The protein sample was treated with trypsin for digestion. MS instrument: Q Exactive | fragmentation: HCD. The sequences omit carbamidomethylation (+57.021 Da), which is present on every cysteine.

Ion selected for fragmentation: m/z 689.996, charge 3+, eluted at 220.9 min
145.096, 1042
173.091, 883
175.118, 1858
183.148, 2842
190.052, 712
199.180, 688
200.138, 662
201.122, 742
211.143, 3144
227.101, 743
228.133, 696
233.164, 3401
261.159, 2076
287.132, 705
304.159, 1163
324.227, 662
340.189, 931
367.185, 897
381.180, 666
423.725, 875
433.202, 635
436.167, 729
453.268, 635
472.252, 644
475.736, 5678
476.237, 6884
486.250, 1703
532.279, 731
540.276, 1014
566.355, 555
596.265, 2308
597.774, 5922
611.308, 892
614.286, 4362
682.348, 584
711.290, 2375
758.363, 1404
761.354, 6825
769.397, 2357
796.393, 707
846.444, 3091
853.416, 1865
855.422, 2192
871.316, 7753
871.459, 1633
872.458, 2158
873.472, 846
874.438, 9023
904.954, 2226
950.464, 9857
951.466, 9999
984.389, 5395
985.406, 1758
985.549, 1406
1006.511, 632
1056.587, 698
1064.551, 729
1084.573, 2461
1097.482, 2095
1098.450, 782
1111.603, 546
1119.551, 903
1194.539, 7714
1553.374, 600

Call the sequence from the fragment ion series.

Precursor m/z = 689.996, charge = 3+, neutral mass = 2066.966 Da.

y series, C-terminal residue first, counted from water plus a proton (19.018):
y1 175.118: +156.100 = R
y2 304.159: +129.041 = E
y3 433.202: +129.043 = E
y4 596.265: +163.063 = Y
y5 711.290: +115.025 = D
y6 871.316: +160.026 = C(+57.02)
y8 1097.482: +226.166 = perhaps L/I + L/I
y9 1194.539: +97.057 = P
Spacing between the final y ion and MH+: 873.43 = a stretch that the mass alone does not identify

b series from the N-terminal end, starting value H+ (1.007):
b? 614.286: +613.279 = a stretch that the mass alone does not identify
b? 761.354: +147.068 = F
b? 874.438: +113.084 = L/I
b? 1084.573: +210.135 = a gap that may be L/I + P (this step gives no order)

Joining the ladders at b 1084.573 and y 1097.482: 113.07 = L/I
Joining the ladders at b 1084.573 and y 871.316: 113.09 = L/I

These steps get as far as [613.279 Da]FLPLLCDYEER, leaving the gaps open. Leu and Ile weigh the same, so both are written L.

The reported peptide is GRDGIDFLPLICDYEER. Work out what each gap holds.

613.279: GRDGID, 613.282 by calculation
Calculated mass 2066.973 Da; observed 2066.966 Da.

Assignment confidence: 99%
Fragment ions: 175.118 y1 | 287.132 y2-NH3 | 304.159 y2 | 324.227 internal LPL | 381.180 b7^2 | 433.202 y3 | 436.167 y6^2 | 486.250 b9^2 | 596.265 y4 | 597.774 y9^2 | 614.286 b6 | 711.290 y5 | 761.354 b7 | 846.444 a8 | 871.316 y6 | 874.438 b8 | 1084.573 b10 | 1097.482 y8 | 1194.539 y9